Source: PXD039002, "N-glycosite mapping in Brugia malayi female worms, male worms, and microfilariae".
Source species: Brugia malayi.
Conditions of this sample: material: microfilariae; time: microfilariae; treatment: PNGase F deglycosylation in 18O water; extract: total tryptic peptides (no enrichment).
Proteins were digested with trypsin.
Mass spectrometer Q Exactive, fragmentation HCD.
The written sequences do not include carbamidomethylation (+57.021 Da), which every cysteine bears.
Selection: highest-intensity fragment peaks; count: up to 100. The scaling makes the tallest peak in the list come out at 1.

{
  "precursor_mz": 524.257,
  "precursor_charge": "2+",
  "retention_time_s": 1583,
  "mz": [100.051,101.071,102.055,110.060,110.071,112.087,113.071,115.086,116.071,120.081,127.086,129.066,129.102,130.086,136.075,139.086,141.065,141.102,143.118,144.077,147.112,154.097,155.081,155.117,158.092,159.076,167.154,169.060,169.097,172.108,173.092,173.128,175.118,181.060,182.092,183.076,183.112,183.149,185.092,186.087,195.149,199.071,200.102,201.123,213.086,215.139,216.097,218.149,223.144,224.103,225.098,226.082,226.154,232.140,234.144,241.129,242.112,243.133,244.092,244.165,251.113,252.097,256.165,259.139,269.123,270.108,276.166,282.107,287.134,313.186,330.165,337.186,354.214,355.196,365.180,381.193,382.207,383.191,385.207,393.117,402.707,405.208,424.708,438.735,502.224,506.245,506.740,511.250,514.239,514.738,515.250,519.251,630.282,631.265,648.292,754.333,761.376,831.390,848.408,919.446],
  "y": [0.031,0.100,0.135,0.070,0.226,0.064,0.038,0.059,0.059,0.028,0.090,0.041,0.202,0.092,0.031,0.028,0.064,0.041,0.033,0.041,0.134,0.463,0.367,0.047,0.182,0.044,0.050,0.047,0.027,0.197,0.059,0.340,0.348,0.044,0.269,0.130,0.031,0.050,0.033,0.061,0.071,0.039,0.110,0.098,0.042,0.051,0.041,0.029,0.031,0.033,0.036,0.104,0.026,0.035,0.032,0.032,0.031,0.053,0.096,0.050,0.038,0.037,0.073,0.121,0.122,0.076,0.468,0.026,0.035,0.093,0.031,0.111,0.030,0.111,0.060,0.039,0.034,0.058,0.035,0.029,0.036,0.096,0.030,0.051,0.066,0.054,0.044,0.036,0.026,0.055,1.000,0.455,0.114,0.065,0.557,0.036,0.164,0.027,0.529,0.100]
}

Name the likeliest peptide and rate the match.
QASLENETR
Confidence: secure
Not ruled out: none

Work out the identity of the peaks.
y1 175.12, y2 276.17, y3 405.21, y4 519.25, y5 648.29, y6 761.38, y6²⁺ 381.19, y7 848.41, y7²⁺ 424.71, y8 919.45, b2 200.10, b3 287.13, y1-NH3 158.09, y4-NH3 502.22, y5-H2O 630.28, y5-NH3 631.27, b2-H2O 182.09, b2-NH3 183.08, b3-H2O 269.12, b3-NH3 270.11, b4-H2O 382.21, b4-NH3 383.19, b5-H2O 511.25, b7-H2O 754.33, a1 101.07, a2 172.11, a3 259.14, precursor-H2O²⁺ 515.25, internal AS-H2O 141.07, internal AS 159.08, internal SL-CO 173.13, internal SL-H2O 183.11, internal SL 201.12, internal LE-CO 215.14, internal EN-CO 216.10, internal EN-H2O 226.08, internal LE 243.13, internal EN 244.09, internal SLE 330.17, immonium E 102.06, immonium R-NH3 112.09

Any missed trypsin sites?
None.

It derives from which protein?
BMA-UNC-54 (bma-unc-54.2, A0A0K0JD94), residues 1605 to 1613 (not unique: other genes encoding it, 1).